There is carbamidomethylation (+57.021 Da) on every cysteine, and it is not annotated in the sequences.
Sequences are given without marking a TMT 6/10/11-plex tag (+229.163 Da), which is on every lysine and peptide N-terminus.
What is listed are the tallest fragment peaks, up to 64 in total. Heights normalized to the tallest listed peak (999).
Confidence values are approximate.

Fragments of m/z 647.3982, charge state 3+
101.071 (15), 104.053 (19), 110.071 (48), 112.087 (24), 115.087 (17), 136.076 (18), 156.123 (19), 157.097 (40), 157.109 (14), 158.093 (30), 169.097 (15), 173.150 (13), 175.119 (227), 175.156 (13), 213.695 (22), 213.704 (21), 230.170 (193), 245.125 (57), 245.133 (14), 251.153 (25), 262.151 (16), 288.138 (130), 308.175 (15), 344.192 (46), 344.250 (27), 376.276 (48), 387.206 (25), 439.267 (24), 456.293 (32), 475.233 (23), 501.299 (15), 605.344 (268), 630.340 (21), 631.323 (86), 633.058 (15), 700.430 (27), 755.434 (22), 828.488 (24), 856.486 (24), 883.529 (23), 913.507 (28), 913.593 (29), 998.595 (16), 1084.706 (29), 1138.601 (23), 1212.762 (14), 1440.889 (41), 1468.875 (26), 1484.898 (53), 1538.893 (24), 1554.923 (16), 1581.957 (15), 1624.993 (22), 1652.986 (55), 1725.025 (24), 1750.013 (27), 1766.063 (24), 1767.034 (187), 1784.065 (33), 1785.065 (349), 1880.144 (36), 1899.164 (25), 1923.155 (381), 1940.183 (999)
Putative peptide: RDNIQGITKPAIR
How sure: near certain, 99%
PTMs: only the fixed ones | Formula: C79[13C]8H152N24[15N]2O23 | Mass error: -0.3 ppm | Share of listed intensity explained: 45% | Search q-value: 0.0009 | Peptide ends: one end was not made by the enzyme | Order not shown by the fragments: I7-K9
Fragment assignments: 175.119: y1 | 456.293: y4 | 1084.706: y8 | 1212.762: y9 | 1554.923: y12 | 501.299: b2 | 251.153: b2²⁺ | 308.175: b3²⁺ | 856.486: b5 | 913.507: b6 | 1484.898: b9 | 1581.957: b10 | 1652.986: b11 | 1766.063: b12 | 157.109: y1-H2O | 158.093: y1-NH3 | 439.267: y4-NH3 | 828.488: a5 | 1624.993: a11 | 1940.183: parent | 101.071: imm. Q | 112.087: imm. R-NH3 | 230.170: cleaved tag

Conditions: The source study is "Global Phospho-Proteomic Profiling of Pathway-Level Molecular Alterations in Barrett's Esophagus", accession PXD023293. The sample was obtained from Homo sapiens. Recorded for this sample: material: esophageal biopsy; multiplexed: Barrett's esophagus, paired adjacent normal and non-Barrett's control biopsies. Proteolysis: trypsin. These spectra were measured on Q Exactive HF-X. These are deconvoluted peaks, so an ion of higher charge, the precursor included, can appear at its 1+ m/z.